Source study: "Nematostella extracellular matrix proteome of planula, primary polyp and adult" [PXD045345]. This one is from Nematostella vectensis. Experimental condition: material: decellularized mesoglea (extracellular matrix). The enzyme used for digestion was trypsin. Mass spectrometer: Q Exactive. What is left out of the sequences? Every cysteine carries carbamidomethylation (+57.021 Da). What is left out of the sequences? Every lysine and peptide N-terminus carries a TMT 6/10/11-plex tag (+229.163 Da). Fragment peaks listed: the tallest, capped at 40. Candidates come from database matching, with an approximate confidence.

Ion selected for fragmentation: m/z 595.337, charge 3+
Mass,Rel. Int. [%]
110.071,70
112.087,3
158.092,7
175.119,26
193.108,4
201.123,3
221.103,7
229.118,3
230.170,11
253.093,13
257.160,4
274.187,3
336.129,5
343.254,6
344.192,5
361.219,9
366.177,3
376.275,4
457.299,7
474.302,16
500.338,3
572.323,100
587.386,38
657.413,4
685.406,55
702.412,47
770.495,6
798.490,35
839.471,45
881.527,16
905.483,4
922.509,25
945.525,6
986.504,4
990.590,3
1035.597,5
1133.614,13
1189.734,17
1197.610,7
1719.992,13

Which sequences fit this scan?
* LNDLLM(ox)HDILSVR (very strong, 99%)

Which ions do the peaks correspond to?
175.119 y1 +R, 274.187 y2 +V, 361.219 y3 +S, 474.302 y4 +L, 587.386 y5 +I, 702.412 y6 +D, 839.471 y7 +H, 986.504 y8 +M(ox), 343.254 b1 +L, 457.299 b2 +N, 572.323 b3 +D, 685.406 b4 +L, 798.490 b5 +L, 945.525 b6 +M(ox), 1197.610 b8 +HD, 158.092 y1-NH3, 257.160 y2-NH3, 344.192 y3-NH3, 922.509 y8-CH4SO, 1035.597 y9-CH4SO, 881.527 b6-CH4SO, 1133.614 b8-CH4SO, 657.413 a4, 770.495 a5, 201.123 int. LS, 229.118 int. DL, 253.093 int. HD, 366.177 int. HDI, 110.071 imm. H, 112.087 imm. R-NH3, 230.170 tag ion

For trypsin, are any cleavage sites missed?
The peptide contains none.

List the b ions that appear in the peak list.
b1, b2, b3, b4, b5, b6 and b8.

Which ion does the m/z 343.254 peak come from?
The peak at m/z 343.254 belongs to b1, i.e. the first residue (L), charge 1+.

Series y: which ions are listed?
y1, y2, y3, y4, y5, y6, y7 and y8.